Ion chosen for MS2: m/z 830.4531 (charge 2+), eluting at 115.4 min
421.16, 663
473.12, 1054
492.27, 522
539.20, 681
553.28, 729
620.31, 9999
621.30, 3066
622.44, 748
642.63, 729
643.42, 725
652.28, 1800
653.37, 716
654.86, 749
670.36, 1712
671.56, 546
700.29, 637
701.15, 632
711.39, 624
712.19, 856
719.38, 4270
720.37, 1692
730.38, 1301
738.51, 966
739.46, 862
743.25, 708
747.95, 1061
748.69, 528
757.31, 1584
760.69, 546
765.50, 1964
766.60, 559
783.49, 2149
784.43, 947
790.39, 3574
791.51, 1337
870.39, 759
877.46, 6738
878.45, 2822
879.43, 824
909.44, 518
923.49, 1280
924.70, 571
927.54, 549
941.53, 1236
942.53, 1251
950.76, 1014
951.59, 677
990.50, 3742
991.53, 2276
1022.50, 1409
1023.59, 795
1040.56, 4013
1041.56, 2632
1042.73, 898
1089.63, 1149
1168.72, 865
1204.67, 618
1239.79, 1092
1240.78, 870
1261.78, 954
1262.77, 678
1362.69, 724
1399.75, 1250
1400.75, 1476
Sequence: ALLTGDVLSAVKAC(+57.02)LE (confidence 99%)
PTMs: carbamidomethylation on C14; Elemental formula: C72H126N18O24S; Mass error: +0.2 ppm; Bonds covered: 13 of 15; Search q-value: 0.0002; From protein: Protein transport protein sec31 (sec31, O13637); Residues: 561-576; Organism: Schizosaccharomyces pombe
Peak annotations:
| m/z | ion |
|---|---|
| 421.16 | y3+ |
| 492.27 | y4+ |
| 553.28 | b6-H2O+ |
| 620.31 | y5+ |
| 621.30 | y5+ isotope |
| 652.28 | b7-H2O+ |
| 670.36 | b7+ |
| 719.38 | y6+ |
| 720.37 | y6+ isotope |
| 738.51 | y14++ |
| 765.50 | b8-H2O+ |
| 766.60 | b8-H2O+ isotope |
| 783.49 | b8+ |
| 784.43 | b8+ isotope |
| 790.39 | y7+ |
| 791.51 | y7+ isotope |
| 870.39 | b9+ |
| 877.46 | y8+ |
| 878.45 | y8+ isotope |
| 923.49 | b10-H2O+ |
| 941.53 | b10+ |
| 990.50 | y9+ |
| 991.53 | y9+ isotope |
| 1022.50 | b11-H2O+ |
| 1040.56 | b11+ |
| 1041.56 | b11+ isotope |
| 1089.63 | y10+ |
| 1168.72 | b12+ |
| 1204.67 | y11+ |
| 1239.79 | b13+ |
| 1240.78 | b13+ isotope |
| 1261.78 | y12+ |
| 1262.77 | y12+ isotope |
| 1362.69 | y13+ |
| 1399.75 | b14+ |

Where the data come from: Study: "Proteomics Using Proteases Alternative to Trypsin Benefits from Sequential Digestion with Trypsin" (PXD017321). Species: Schizosaccharomyces pombe OY26. Recorded for this sample: strain: oy26; material: whole cell lysate; extract: in-gel digest with GluC. Proteins were cut into peptides with Glu-C. The peptide ions were fragmented by CID; the mass spectrometer was LTQ Orbitrap Elite. Fragment m/z values are accurate only to about 0.5.